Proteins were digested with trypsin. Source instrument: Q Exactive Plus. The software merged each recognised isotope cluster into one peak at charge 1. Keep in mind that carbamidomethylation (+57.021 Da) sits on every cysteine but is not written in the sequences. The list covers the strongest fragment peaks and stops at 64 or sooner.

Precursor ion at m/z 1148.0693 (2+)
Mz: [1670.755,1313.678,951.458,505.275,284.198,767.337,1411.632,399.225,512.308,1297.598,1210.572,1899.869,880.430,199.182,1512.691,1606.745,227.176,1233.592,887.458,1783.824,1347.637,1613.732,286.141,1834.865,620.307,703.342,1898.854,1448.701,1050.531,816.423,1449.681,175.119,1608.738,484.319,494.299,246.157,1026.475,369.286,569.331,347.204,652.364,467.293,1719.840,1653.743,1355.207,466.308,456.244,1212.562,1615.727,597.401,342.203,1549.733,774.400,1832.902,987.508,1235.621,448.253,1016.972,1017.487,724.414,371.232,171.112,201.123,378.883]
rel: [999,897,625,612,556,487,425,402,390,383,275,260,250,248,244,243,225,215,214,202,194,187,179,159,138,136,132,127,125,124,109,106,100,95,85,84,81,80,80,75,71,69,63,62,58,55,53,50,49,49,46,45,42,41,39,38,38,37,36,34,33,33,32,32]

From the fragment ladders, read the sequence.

The precursor ion (m/z 1148.0693, charge 2+) has a neutral mass of 2294.124 Da.

y series from the C-terminal end, starting value H2O + H+ (19.018):
y1 175.119: +156.101 = R
y2 246.157: +71.038 = A
y3 347.204: +101.047 = T
y4 448.253: +101.049 = T
y5 505.275: +57.022 = G
y6 620.307: +115.032 = D
y7 767.337: +147.030 = M(+15.99)
y8 880.430: +113.093 = L/I
y9 951.458: +71.028 = A
y10 1050.531: +99.073 = V
y11 1210.572: +160.041 = C(+57.02)
y12 1297.598: +87.026 = S
y13 1411.632: +114.034 = N
y14 1512.691: +101.059 = T
y15 1613.732: +101.041 = T
y16 1670.755: +57.023 = G
y17 1783.824: +113.069 = L/I
y18 1898.854: +115.030 = D
Last y ion to whole peptide (MH+): 396.28 = a gap, not read here

With a proton (1.007) as the starting point, the b ladder from the N-terminus reads:
b2 227.176: +226.169 = maybe L/I + L/I
b3 284.198: +57.022 = G
b5 512.308: +228.110 = a gap (could be D + L/I, or E + V, or M + P, in either order)

Joining the ladders at b 284.198 and y 1898.854: 113.09 = L/I

Partial sequence: (226.169 Da)GLDLGTTNSCVALM[Oxidation]DGTTAR. Any L could be I.

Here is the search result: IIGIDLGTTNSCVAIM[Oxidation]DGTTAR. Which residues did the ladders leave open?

226.169 = II (calculated 226.168)
The whole peptide comes to 2294.125 Da, against 2294.124 measured.

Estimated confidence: 0.99
Annotated peaks:
y(1)	175.119
y(2)	246.157
y(3)	347.204
y(4)	448.253
y(5)	505.275
y(6)	620.307
y(7)	767.337
y(8)	880.430
y(9)	951.458
y(10)	1050.531
y(11)	1210.572
y(12)	1297.598
y(13)	1411.632
y(14)	1512.691
y(15)	1613.732
y(16)	1670.755
y(17)	1783.824
y(18)	1898.854
b(2)	227.176
b(3)	284.198
b(5)	512.308
y(7)-CH4SO	703.342
y(8)-CH4SO	816.423
y(9)-CH4SO	887.458
y(12)-CH4SO	1233.592
y(13)-CH4SO	1347.637
y(15)-CH4SO	1549.733
y(16)-CH4SO	1606.745
y(16)-NH3	1653.743
y(17)-CH4SO	1719.840
y(18)-CH4SO	1834.865
y(20)-NH3 2+	1026.475
b(5)-H2O	494.299
a(2)	199.182
internal-IG	171.112
internal-GID	286.141
internal-IDL	342.203
internal-IGID	399.225
y(18) iso1	1899.869